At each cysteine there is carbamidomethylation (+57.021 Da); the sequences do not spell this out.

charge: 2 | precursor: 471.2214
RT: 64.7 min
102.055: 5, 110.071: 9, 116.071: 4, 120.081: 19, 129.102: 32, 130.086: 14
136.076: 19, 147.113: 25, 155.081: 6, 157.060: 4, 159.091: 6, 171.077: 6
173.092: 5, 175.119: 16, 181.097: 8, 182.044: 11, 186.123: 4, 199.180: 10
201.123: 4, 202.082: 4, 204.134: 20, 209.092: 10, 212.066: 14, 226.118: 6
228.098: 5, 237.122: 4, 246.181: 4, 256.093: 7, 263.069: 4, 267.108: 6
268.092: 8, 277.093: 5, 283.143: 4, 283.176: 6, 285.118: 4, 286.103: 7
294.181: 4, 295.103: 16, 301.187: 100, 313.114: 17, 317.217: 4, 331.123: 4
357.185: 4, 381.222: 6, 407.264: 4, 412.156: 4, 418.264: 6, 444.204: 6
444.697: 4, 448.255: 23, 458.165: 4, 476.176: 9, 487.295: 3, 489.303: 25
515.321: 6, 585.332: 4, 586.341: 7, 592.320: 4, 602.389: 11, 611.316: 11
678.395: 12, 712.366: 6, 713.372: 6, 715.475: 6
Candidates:
1. (+27.99)-NSTYFPGK	very likely, 85%
Modified residues: formylation on the N-terminus
Error: -0.8 ppm
Intensity explained: 52%
Backbone bonds with an ion: 6 of 7
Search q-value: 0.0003
Protein match: Band 3 anion transport protein (Slc4a1, P04919)
Species: Mus musculus
Residues the ladder does not order: N1-S2
Fragment ions: y(3) 301.187; y(1)-H2O 129.102; y(1) 147.113; y(4) 448.255; y(2) 204.134; immonium Y 136.076; immonium F 120.081; b(3)-H2O 313.114; y(1)-NH3 130.086; b(2)-H2O 212.066; y(5) 611.316; b(4)-H2O 476.176; internal PG 155.081; y(6) 712.366; y(3)-H2O 283.176; a(2) 202.082; b(3) 331.123; y(2)-H2O 186.123

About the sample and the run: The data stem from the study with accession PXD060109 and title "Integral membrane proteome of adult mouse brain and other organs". Sample species: Mus musculus. Recorded for this sample: genotype: wild type; material: heart; extract: integral membrane fraction (carbonate-extracted); time: adult. Proteins were subjected to digestion with trypsin.